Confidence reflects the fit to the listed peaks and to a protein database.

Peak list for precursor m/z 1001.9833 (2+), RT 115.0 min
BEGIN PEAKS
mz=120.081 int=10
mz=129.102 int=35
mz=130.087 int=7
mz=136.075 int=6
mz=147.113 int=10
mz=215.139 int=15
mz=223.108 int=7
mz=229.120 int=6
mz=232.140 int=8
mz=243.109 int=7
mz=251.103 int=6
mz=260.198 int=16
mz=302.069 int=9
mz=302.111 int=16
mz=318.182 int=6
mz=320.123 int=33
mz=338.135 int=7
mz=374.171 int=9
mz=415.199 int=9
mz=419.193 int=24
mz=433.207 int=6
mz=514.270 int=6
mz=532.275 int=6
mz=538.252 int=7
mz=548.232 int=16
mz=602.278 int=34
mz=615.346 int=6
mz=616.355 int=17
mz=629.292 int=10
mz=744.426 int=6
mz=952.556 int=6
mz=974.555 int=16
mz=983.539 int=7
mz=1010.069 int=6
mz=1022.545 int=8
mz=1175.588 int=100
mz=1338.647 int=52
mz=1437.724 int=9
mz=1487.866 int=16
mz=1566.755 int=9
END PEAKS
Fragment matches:
1175.588: y10
1338.647: y11
320.123: b3-H2O
419.193: b4-H2O
548.232: b5-H2O
215.139: internal LT
1437.724: y12
1566.755: y13
232.140: y2
338.135: b3
223.108: a2
251.103: b2
136.075: Imm-Y
229.120: internal VE
Candidates:
1) SYSVEVYPLC[Carbamidomethyl]LMLTDGR - probable
Molecular formula: C88H139N21O28S2
Calculated mass: 2001.9540 Da
Error: -1.0 ppm
Backbone bonds with an ion: 7 of 16
Residues the ladder does not order: S1-Y2, P8-D15, G16-R17

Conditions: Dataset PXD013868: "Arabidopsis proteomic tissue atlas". The sample analysed here came from Arabidopsis thaliana. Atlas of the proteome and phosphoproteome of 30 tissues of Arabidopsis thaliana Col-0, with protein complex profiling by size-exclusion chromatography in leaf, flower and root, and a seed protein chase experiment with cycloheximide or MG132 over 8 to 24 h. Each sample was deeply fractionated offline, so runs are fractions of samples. The sample: strain: Columbia-0; genotype: wild type. The proteins had been digested by trypsin. MS instrument: Q Exactive HF | fragmentation: HCD.